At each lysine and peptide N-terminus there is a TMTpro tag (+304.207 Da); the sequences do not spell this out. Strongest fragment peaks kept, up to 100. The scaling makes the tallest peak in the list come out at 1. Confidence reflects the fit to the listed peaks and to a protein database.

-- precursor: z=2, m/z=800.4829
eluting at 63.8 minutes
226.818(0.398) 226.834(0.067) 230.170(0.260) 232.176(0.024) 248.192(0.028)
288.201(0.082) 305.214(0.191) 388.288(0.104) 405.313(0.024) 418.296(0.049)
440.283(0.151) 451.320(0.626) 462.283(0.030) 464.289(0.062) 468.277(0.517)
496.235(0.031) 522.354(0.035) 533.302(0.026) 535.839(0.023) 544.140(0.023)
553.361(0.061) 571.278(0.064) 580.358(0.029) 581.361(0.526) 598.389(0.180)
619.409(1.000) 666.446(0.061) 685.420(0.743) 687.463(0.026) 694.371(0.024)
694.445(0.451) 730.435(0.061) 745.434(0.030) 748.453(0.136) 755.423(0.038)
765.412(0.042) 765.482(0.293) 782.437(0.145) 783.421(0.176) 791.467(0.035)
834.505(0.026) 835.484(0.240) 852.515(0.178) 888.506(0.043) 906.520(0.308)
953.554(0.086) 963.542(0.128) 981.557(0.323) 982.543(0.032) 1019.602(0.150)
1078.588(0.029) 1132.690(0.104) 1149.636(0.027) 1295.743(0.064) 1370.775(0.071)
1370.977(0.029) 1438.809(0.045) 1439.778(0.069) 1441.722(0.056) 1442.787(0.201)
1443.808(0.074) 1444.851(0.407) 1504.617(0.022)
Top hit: YLIASEPAK
Est. probability: 0.99
Precursor error: -1.0 ppm | Explained intensity: 59% | Cleavages seen: 8 of 8 | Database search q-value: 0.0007 | Protein: Uncharacterized protein (Bd3154, Q6MIK1) | Residues: 50-58 | Species: Bdellovibrio bacteriovorus | Precursor neutral mass: 1598.951 Da | Order taken from the database: none
Identified fragments: y1 (451.320), y2 (522.354), y3 (619.409), y4 (748.453), y5 (835.484), y6 (906.520), y7 (1019.602), y8 (1132.690), b1 (468.277), b2 (581.361), b3 (694.445), b4 (765.482), b5 (852.515), b6 (981.557), y4-H2O (730.435), y6-H2O (888.506), b5-H2O (834.505), b6-H2O (963.542), a1 (440.283), a2 (553.361), a3 (666.446), cleaved tag (305.214)

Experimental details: The protease used was trypsin. The spectra were recorded on Orbitrap Fusion Lumos.